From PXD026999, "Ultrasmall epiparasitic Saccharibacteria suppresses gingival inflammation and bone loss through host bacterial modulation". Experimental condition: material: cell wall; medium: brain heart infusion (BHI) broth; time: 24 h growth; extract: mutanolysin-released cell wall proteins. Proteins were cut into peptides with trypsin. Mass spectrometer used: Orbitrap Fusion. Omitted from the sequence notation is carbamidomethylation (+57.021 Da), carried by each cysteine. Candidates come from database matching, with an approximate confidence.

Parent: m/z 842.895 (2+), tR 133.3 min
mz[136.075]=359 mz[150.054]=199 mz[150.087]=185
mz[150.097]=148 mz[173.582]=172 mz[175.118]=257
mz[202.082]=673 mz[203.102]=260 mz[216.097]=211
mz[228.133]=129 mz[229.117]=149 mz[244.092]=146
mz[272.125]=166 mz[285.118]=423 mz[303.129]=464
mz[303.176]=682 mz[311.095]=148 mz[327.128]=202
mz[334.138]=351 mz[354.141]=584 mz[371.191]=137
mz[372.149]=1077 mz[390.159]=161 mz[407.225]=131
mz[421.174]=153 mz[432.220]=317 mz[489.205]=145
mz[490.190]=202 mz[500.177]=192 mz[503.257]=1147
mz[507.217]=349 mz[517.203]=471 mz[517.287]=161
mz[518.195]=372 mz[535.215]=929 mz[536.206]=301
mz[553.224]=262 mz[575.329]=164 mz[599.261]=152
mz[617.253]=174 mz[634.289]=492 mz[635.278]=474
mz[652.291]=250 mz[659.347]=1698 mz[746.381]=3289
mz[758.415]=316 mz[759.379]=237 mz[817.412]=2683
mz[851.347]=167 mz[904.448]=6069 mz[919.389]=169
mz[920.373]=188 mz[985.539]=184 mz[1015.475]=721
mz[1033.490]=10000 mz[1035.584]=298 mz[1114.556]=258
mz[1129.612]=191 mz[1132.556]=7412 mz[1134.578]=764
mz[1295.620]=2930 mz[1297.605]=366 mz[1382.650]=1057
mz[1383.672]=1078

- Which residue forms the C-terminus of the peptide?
  That is arginine (R).

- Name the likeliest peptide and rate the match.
  SNTSYVESASGVAEGAR
Chance of being right: 0.99

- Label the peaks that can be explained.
  imm. Y 136.075; y(1) 175.118; b(2) 202.082; internal-NT 216.097; internal-GVA 228.133; internal-VE 229.117; b(3)-H2O 285.118; b(3) 303.129; y(3) 303.176; b(4)-H2O 372.149; b(4) 390.159; y(4) 432.220; y(5) 503.257; b(5)-H2O 535.215; b(5) 553.224; b(6)-H2O 634.289; b(6) 652.291; y(7) 659.347; y(8) 746.381; y(9) 817.412; b(8)-NH3 851.347; y(10) 904.448; y(11)-H2O 1015.475; y(11) 1033.490; y(12)-H2O 1114.556; y(12) 1132.556; y(13) 1295.620; y(14) 1382.650

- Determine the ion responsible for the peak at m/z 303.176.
  m/z 303.176 is due to y(3), that is, the last 3 residues (GAR), charge 1+.

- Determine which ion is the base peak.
  Ion y(11) is the peak at m/z 1033.490: the last 11 residues (ESASGVAEGAR), charge 1+.

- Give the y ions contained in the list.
  y1, y3, y4, y5, y7, y8, y9, y10, y11, y12, y13 and y14.

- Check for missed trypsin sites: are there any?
  Zero missed sites.